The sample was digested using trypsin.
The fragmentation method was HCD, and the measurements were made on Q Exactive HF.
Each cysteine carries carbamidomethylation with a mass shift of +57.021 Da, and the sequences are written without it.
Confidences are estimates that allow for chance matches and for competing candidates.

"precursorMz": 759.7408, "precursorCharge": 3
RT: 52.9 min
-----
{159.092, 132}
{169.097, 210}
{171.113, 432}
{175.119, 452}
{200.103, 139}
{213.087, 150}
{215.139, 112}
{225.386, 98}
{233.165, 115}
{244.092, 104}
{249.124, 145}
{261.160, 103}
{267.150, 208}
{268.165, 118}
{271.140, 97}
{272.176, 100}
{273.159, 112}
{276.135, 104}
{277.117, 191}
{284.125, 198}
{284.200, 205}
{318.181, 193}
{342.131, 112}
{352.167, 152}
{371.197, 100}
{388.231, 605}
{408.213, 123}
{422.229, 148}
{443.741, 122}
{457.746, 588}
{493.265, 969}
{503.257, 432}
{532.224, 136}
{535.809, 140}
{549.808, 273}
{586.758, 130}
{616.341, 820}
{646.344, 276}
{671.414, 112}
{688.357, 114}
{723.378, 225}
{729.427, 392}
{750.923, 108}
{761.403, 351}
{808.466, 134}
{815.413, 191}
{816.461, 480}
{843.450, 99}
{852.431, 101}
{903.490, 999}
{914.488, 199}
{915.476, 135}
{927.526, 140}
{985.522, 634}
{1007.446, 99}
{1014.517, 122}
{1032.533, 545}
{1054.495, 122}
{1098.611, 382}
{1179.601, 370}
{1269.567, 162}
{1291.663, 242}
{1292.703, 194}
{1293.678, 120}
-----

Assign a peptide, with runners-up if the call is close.
AVLVAHHDAALFESSLLDNVR, almost certain

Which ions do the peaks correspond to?
175.119 -> y1; 388.231 -> y3; 503.257 -> y4; 616.341 -> y5; 729.427 -> y6; 816.461 -> y7; 903.490 -> y8; 1032.533 -> y9; 1179.601 -> y10; 171.113 -> b2; 284.200 -> b3; 843.450 -> b8; 422.229 -> b8++; 914.488 -> b9; 457.746 -> b9++; 985.522 -> b10; 493.265 -> b10++; 1098.611 -> b11; 549.808 -> b11++; 1014.517 -> y9-H2O; 233.165 -> int(LF-CO); 249.124 -> int(FE-CO); 261.160 -> int(LF); 277.117 -> int(FE)

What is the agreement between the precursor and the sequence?
The deviation from the calculated m/z of 759.7377 is +4.1 ppm.